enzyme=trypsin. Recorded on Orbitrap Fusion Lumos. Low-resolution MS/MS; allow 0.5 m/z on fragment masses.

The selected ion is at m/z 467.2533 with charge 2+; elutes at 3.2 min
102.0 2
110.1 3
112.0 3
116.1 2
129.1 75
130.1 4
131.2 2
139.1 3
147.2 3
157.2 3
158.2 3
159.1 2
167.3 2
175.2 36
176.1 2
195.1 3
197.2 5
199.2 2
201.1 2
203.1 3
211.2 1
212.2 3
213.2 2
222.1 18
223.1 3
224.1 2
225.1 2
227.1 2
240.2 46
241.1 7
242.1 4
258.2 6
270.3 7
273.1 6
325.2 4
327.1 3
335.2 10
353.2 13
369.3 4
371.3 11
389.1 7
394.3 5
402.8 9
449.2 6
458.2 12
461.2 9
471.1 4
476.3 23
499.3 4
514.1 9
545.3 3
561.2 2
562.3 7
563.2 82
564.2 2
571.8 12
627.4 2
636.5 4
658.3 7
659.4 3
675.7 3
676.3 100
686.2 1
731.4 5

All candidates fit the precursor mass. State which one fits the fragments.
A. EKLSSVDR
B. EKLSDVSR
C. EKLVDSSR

(A)
Series b and y, matched ions: 11 for A, 8 for B and 6 for C.

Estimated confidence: confident, 99%
Annotated peaks: 676.3 -> y6, 563.2 -> y5, 240.2 -> b2-18, 175.2 -> y1, 476.3 -> y4, 353.2 -> b3-18, 371.3 -> b3, 402.8 -> y7^2, 658.3 -> y6-18, 389.1 -> y3, 258.2 -> b2, 731.4 -> a7, 157.2 -> y1-18, 564.2 -> y5+i, 102.0 -> a1